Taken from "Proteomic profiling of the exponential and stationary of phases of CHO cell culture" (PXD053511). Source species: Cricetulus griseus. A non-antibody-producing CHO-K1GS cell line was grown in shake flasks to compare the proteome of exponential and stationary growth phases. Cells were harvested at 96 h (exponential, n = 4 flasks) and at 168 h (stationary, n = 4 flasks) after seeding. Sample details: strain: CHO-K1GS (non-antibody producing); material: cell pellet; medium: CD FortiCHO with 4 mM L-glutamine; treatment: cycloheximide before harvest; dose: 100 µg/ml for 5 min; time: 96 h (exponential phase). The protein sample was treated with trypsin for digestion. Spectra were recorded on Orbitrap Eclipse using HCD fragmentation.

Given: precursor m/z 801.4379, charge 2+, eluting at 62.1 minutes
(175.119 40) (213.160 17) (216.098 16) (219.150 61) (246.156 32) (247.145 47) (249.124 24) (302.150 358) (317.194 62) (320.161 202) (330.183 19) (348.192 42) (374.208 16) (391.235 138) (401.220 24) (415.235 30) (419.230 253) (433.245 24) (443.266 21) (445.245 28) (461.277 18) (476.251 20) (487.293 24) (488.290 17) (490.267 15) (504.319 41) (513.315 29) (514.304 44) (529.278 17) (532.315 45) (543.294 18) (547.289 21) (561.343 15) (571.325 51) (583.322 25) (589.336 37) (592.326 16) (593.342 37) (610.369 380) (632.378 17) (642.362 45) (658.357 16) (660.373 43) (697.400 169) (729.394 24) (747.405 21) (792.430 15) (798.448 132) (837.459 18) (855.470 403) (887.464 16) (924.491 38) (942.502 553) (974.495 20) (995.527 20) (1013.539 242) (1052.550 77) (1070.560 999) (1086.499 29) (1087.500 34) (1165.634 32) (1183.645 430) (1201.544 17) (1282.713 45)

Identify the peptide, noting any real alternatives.
ATFVLGASGTSPPVAAR
Reliability: confident

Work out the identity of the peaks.
175.119	y1
246.156	y2
317.194	y3
513.315	y5
610.369	y6
697.400	y7
798.448	y8
855.470	y9
942.502	y10
1013.539	y11
1070.560	y12
1183.645	y13
592.326	y13^2
1282.713	y14
320.161	b3
419.230	b4
532.315	b5
589.336	b6
660.373	b7
747.405	b8
593.342	y6-NH3
837.459	y9-H2O
924.491	y10-H2O
995.527	y11-H2O
1052.550	y12-H2O
1165.634	y13-H2O
583.322	y13-H2O^2
302.150	b3-H2O
401.220	b4-H2O
514.304	b5-H2O
571.325	b6-H2O
642.362	b7-H2O
729.394	b8-H2O
887.464	b10-H2O
974.495	b11-H2O
391.235	a4
504.319	a5
561.343	a6
632.378	a7
792.430	precursor-H2O^2
213.160	int. VL
216.098	int. GAS
219.150	int. FV-CO
247.145	int. FV
249.124	int. TF
330.183	int. TFV-H2O
348.192	int. TFV
461.277	int. TFVL

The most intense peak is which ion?
The ion observed at m/z 1070.560 is y12. It represents the last 12 residues (GASGTSPPVAAR), charge 1+.

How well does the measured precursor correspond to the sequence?
A theoretical m/z of 801.4359 puts the error at +2.5 ppm.